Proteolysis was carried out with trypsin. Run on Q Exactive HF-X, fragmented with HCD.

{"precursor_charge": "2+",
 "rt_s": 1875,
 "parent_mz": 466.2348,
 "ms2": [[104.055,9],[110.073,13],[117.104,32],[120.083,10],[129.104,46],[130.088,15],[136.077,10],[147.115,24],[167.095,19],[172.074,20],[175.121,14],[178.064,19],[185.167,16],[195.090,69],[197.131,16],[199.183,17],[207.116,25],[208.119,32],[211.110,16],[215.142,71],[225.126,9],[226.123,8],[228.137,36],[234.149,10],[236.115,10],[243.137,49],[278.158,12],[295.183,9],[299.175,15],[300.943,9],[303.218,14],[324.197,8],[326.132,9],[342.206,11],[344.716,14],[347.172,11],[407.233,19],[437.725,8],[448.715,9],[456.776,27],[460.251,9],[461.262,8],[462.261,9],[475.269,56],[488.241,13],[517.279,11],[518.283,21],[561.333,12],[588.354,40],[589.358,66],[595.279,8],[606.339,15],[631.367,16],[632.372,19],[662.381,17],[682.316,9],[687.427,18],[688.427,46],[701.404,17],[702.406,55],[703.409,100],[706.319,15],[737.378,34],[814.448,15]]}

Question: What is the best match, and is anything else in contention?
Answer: {"GHMSLQMK": "99%"}

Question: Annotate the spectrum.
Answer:
195.090,b2
129.104,y1-H2O
737.378,y6
147.115,y1
167.095,a2
606.339,y5
130.088,y1-NH3
110.073,immonium H
278.158,y2
326.132,b3
104.055,immonium M
437.725,y7^2

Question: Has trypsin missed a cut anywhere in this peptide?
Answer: No, none.

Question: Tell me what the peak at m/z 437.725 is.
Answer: At m/z 437.725: y7^2, corresponding to the last 7 residues (HMSLQMK), charge 2+.